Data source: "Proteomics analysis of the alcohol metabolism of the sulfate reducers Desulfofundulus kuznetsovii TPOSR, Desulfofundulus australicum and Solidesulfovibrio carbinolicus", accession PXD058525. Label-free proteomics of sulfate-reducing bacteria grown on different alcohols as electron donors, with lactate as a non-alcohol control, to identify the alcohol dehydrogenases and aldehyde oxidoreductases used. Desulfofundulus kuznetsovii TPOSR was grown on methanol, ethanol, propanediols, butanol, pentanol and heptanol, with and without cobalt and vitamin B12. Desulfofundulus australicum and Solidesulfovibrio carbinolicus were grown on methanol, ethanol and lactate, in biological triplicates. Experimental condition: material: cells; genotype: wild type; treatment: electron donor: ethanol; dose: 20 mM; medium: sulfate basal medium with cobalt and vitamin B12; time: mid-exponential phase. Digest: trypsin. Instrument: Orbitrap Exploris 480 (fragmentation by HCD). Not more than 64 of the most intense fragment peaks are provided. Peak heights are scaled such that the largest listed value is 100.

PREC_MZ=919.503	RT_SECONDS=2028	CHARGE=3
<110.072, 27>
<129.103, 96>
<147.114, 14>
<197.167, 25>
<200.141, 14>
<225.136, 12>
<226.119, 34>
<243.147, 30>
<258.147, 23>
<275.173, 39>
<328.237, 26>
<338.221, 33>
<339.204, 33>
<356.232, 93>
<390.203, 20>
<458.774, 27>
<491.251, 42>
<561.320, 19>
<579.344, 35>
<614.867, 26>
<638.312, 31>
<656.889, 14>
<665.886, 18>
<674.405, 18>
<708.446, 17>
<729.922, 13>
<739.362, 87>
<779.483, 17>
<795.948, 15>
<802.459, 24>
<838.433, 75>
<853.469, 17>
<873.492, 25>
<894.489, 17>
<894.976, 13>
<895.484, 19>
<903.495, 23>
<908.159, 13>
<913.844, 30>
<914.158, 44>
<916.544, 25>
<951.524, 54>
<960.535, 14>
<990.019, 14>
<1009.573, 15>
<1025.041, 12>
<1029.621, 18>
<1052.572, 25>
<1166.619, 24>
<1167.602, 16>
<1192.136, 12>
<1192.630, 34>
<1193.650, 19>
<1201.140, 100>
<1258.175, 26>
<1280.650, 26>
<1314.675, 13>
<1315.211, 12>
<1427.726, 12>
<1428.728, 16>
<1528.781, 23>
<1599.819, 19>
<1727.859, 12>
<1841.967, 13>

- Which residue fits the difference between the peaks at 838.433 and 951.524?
  The observed gap, 113.091, agrees with the residue mass of leucine or isoleucine (L/I), 113.084.

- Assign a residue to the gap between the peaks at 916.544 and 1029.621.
  With a residue mass of 113.084, leucine or isoleucine (L/I) matches the gap of 113.077.

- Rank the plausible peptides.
  KNIPVGVAHIQATFNNTIVTFTDQK
P(correct): 0.99

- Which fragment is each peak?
  1201.14 = y22²⁺ | 129.10 = y1-H2O | 356.23 = b3 | 739.36 = y6 | 838.43 = y7 | 951.52 = y8 | 491.25 = y4 | 275.17 = y2 | 579.34 = b11²⁺ | 1192.63 = y22-NH3²⁺ | 226.12 = b2-NH3 | 338.22 = b3-H2O | 339.20 = b3-NH3 | 638.31 = y5 | 243.15 = b2 | 458.77 = b9²⁺ | 110.07 = immonium H | 1280.65 = y11 | 328.24 = a3 | 614.87 = b12²⁺ | 1052.57 = y9 | 916.54 = b9 | 1166.62 = y10 | 903.50 = b17²⁺ | 1528.78 = y13 | 258.15 = y2-NH3 | 390.20 = y3 | 561.32 = int. PVGVAH | 1599.82 = y14 | 895.48 = b17-NH3²⁺+i | 1029.62 = b10 | 779.48 = b8 | 708.45 = b7 | 894.49 = b17-H2O²⁺ | 1428.73 = y12+i | 795.95 = b15²⁺ | 1009.57 = b19²⁺ | 147.11 = y1 | 729.92 = b14-H2O²⁺ | 894.98 = b17-NH3²⁺ | 1727.86 = y15 | 1427.73 = y12 | 225.14 = b2-H2O | 1192.14 = y22-H2O²⁺ | 1025.04 = y18²⁺

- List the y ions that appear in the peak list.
  y1, y2, y3, y4, y5, y6, y7, y8, y9, y10, y11, y12, y13, y14, y15, y18 and y22.

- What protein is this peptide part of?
  Small ribosomal subunit protein uS11 (rpsK, A0A4P6I3G5, Solidesulfovibrio carbinolicus), residues 13 to 37.

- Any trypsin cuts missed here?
  Cleavage was missed after K1, for a total of 1.